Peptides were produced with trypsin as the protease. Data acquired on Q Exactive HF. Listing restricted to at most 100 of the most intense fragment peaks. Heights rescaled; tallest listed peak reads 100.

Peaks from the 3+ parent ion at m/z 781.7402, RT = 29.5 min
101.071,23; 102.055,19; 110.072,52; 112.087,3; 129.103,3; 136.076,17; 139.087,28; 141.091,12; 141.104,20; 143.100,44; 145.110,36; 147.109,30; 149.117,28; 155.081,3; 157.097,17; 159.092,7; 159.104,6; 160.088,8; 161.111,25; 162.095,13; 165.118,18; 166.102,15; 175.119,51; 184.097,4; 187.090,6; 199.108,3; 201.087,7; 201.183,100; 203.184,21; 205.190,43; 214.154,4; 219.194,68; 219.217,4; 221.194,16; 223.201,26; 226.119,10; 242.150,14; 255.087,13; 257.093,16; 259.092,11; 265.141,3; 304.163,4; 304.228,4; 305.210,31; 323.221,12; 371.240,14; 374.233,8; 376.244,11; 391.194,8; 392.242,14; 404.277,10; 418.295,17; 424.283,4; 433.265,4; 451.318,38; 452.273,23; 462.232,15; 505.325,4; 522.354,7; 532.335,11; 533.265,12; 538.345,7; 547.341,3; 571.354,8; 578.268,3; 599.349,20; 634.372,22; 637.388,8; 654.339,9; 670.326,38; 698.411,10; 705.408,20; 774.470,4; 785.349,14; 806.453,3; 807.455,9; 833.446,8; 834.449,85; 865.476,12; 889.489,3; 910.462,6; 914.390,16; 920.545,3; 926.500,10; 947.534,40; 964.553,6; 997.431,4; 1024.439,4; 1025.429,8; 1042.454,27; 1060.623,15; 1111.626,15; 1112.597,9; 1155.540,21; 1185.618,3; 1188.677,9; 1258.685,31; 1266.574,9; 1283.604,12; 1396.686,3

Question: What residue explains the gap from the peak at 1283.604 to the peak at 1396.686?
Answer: That is a gap of 113.082, so it matches leucine or isoleucine (L/I) (residue mass 113.084).

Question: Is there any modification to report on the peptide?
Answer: Yes. Mods: an iTRAQ 8-plex tag on the N-terminus.

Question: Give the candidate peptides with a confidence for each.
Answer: [+304.2054]-SLEAEILQLQEDHAASER
Probability: 99%
Competing matches: none in contention

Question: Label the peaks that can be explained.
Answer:
b5: 834.449
imm. H: 110.072
y1: 175.119
b6: 947.534
y6: 670.326
whole tag: 305.210
y9: 1042.454
imm. Q: 101.071
b3: 634.372
y10: 1155.540
b4: 705.408
imm. E: 102.055
y8: 914.390
b7: 1060.623
y4: 462.232
y7: 785.349
b1: 392.242
y5: 533.265
y11: 1283.604
y11-NH3: 1266.574
b8: 1188.677
y3: 391.194
y9-NH3: 1025.429
b2: 505.325
y9-H2O: 1024.439
y2: 304.163
y12: 1396.686
a5: 806.453
imm. R-NH3: 112.087
y10^2+: 578.268

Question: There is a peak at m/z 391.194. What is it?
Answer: You are looking at y3 at m/z 391.194, which corresponds to the last 3 residues (SER), charge 1+.

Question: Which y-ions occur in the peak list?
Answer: y1, y2, y3, y4, y5, y6, y7, y8, y9, y10, y11 and y12.

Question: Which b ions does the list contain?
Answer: b1, b2, b3, b4, b5, b6, b7 and b8.

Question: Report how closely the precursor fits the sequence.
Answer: Expected m/z 781.7413; deviation -1.4 ppm.